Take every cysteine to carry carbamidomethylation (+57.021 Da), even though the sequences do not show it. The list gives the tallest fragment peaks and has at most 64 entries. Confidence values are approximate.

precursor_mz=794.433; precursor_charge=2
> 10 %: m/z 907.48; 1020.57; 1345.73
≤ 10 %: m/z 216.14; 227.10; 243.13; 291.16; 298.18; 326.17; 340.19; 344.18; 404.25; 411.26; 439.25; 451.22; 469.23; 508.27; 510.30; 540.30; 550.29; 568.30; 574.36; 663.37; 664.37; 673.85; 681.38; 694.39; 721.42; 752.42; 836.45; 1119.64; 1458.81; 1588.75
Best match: ELPEVLADFGIIGSK
Estimated probability: 99%
Other contenders: none in contention
Modified residues: none
Chemical formula: C73H118N16O23
Monoisotopic mass: 1586.8556 Da
Explained intensity: 94%
Bond coverage: 11 of 14
Protein: Type II secretion system protein E (Amuc_1585, B2ULL8)
Residues: 34-48
Residues the ladder does not order: G10-I11, G13-K15
Assigned peaks:
mz,ion
216.14,y2-H2O
227.10,internal-PE
243.13,b2
291.16,y3
326.17,internal-PEV
340.19,b3
404.25,y4
439.25,internal-LPEV
451.22,b4-H2O
469.23,b4
550.29,b5-H2O
568.30,b5
574.36,y6
663.37,b6-H2O
664.37,y13-H2O^2
681.38,b6
721.42,y7
752.42,b7
836.45,y8
907.48,y9
1020.57,y10
1119.64,y11
1345.73,y13
1458.81,y14

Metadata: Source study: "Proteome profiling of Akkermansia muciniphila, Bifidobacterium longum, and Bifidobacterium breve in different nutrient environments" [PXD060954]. The sample was taken from Akkermansia muciniphila ATCC BAA-835. Conditions of this sample: strain: ATCC BAA-835; treatment: monoculture; medium: BHI base medium; material: cell pellet; time: 24 h. Protease: trypsin. Acquisition was done on timsTOF Pro.